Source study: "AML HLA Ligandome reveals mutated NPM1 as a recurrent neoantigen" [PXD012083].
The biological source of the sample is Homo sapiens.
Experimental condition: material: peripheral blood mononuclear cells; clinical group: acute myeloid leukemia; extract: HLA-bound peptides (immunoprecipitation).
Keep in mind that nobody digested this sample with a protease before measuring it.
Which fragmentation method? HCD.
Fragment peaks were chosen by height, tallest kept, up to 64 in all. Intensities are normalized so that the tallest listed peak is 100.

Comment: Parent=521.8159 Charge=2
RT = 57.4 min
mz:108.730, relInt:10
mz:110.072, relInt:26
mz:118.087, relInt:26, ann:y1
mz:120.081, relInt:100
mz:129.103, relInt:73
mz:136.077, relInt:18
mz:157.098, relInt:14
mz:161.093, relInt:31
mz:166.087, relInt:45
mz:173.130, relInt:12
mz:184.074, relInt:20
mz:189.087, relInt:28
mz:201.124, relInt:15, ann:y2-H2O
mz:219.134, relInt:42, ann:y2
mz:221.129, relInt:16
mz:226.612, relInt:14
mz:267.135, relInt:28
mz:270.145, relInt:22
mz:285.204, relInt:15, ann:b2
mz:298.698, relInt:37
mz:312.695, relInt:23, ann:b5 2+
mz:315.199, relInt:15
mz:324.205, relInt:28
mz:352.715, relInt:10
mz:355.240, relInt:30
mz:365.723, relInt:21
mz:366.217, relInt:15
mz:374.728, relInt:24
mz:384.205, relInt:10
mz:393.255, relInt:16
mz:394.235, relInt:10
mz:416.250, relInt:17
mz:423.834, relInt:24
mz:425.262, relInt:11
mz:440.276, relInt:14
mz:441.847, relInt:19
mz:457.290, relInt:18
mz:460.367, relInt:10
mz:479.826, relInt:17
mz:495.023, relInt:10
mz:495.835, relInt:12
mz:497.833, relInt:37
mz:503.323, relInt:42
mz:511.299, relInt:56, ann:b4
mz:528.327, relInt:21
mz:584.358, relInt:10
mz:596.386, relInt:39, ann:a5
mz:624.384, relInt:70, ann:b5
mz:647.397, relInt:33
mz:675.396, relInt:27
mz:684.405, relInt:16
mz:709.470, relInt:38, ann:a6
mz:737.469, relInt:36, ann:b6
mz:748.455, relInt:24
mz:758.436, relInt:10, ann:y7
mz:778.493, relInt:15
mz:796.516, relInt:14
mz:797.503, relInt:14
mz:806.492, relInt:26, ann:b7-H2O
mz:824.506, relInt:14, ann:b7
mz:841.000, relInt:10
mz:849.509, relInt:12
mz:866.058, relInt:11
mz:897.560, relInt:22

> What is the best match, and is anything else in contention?
KRPEIISTV (99%)

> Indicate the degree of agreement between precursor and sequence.
From the calculated m/z, 521.8164, an error of -1.0 ppm follows.

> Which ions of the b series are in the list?
b2, b4, b5, b6 and b7.

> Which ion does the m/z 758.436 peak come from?
At m/z 758.436 the ion is y7, which denotes the last 7 residues (PEIISTV), charge 1+.